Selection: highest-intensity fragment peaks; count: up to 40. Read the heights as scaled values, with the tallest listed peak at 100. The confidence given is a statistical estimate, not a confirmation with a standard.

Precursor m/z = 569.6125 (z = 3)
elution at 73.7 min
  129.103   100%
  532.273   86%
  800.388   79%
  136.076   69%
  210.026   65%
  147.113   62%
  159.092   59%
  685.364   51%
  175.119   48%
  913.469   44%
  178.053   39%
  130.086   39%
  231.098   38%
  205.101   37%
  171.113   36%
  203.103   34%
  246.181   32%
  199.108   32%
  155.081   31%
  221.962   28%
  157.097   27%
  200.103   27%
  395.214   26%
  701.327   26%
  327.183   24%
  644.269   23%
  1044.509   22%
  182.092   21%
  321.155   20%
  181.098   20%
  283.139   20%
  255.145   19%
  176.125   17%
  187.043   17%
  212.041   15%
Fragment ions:
| m/z | ion |
|---|---|
| 532.27 | b4 |
| 800.39 | y7 |
| 685.36 | y6 |
| 175.12 | y1 |
| 913.47 | y8 |
| 395.21 | b3 |
| 1044.51 | y9 |
| 255.15 | y2-NH3 |
Putative IDs:
* TRHHMMIDGEINPR	99%
Modifications: none; Precursor mass error: +0.9 ppm; Explained intensity: 28%; Backbone bonds with an ion: 7 of 13; Precursor neutral mass: 1705.816 Da; Residues whose order the peaks leave open: T1-H3, G9-P13

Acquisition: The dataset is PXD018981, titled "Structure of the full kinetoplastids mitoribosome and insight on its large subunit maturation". The study covers Leishmania tarentolae and Trypanosoma cruzi cruzi. Proteins were cut into peptides with trypsin. Analysis was carried out on Q Exactive.